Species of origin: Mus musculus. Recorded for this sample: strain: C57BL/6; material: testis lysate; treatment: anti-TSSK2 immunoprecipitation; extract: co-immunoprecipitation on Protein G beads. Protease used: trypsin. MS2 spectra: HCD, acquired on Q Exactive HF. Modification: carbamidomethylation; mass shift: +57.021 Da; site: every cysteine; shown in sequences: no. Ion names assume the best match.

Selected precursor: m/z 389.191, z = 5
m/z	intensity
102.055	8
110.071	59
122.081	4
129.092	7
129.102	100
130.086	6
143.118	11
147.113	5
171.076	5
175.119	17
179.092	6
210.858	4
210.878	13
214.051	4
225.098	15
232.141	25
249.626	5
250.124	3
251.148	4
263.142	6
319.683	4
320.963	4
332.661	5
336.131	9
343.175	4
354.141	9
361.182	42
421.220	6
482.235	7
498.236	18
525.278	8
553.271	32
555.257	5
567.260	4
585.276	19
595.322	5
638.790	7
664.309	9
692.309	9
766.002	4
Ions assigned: 110.071 immonium H, 361.182 y3, 553.271 b5, 232.141 y2, 585.276 y5, 498.236 y4, 175.119 y1, 225.098 int. SH, 692.309 int. PERDGH, 336.131 int. ESH-H2O, 354.141 int. ESH, 525.278 a5, 102.055 immonium E, 638.790 y11++, 482.235 b13+++, 249.626 y4++, 251.148 int. HL, 343.175 y3-H2O, 567.260 y5-H2O
Assignment: AKESHLPERDGHSHEGR
Confidence: probable
Mods: none; Elemental formula: C79H124N30O28; Calculated mass: 1940.9201 Da; Matched intensity: 58%; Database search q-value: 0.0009; From protein: Autism susceptibility gene 2 protein homolog (Auts2, A0A087WPF7); Position in protein: 911-927; Species: Mus musculus; Precursor neutral mass: 1940.919 Da